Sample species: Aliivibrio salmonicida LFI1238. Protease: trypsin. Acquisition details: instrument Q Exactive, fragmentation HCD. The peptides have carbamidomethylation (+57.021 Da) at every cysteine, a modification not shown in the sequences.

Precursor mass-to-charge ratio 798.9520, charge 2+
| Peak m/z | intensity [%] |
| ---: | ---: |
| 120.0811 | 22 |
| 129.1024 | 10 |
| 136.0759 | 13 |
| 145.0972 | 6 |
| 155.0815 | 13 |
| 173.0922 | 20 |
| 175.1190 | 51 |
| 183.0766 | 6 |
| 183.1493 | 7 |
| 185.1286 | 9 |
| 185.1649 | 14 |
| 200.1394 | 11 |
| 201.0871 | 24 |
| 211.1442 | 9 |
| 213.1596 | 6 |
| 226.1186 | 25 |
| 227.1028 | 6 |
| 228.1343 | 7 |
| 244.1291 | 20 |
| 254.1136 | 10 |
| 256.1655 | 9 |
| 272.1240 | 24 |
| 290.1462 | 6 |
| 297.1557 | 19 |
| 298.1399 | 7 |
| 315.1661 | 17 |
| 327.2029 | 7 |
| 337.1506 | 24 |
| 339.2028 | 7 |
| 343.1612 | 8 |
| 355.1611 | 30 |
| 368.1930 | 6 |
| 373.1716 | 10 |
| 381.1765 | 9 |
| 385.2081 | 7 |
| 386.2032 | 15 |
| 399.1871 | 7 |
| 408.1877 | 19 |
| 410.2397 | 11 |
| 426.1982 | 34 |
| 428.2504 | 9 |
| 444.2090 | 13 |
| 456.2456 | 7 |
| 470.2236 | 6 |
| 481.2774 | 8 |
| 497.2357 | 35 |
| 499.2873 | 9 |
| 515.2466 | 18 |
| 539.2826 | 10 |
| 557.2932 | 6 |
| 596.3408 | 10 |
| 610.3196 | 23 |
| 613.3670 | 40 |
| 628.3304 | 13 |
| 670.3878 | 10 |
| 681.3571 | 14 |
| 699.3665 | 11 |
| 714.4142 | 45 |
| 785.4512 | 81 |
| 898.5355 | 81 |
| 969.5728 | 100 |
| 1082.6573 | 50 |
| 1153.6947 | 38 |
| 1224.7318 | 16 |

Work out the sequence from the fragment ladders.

The precursor m/z of 798.9520 at charge 2+ translates to a neutral mass of 1595.889 Da.

y ladder (C-terminus first), start = water + proton (19.018):
y1 175.1190: +156.1012 = R
y2 290.1462: +115.0272 = D
y(n) 613.3670: +323.2208 = unidentified residues
y(n) 714.4142: +101.0472 = T
y(n) 785.4512: +71.0370 = A
y(n) 898.5355: +113.0843 = L/I
y(n) 969.5728: +71.0373 = A
y(n) 1082.6573: +113.0845 = L/I
y(n) 1153.6947: +71.0374 = A
y(n) 1224.7318: +71.0371 = A
What remains between the final y ion and the whole peptide (MH+)? 372.16 = perhaps W + W

b ions read from the N-terminal end; the starting point is a proton (1.007):
b2 201.0871: +200.0798 = a gap that could be A + E
b3 272.1240: +71.0369 = A
b4 373.1716: +101.0476 = T
b5 444.2090: +71.0374 = A
b6 515.2466: +71.0376 = A
b7 628.3304: +113.0838 = L/I
b8 699.3665: +71.0361 = A

Together the steps give [gap 200.0798]ATAALALAT[gap 323.2208]DR, with each open stretch written as its mass. L = Leu or Ile.

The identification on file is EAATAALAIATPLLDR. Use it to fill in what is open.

200.0798 Da is EA, whose residues add up to 200.080.
323.2208 Da is PLL, whose residues add up to 323.221.
Peptide mass: 1595.888 Da (calculated).

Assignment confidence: very strong
Fragment annotation:
175.1190: y1
290.1462: y2
613.3670: y5
714.4142: y6
785.4512: y7
898.5355: y8
969.5728: y9
1082.6573: y10
1153.6947: y11
1224.7318: y12
201.0871: b2
272.1240: b3
373.1716: b4
444.2090: b5
515.2466: b6
628.3304: b7
699.3665: b8
386.2032: y3-NH3
499.2873: y4-NH3
596.3408: y5-NH3
183.0766: b2-H2O
254.1136: b3-H2O
355.1611: b4-H2O
426.1982: b5-H2O
497.2357: b6-H2O
610.3196: b7-H2O
681.3571: b8-H2O
173.0922: a2
244.1291: a3
183.1493: PL-CO internal
185.1286: AL internal
211.1442: PL internal
256.1655: AAL internal
315.1661: AATA internal
327.2029: AALA internal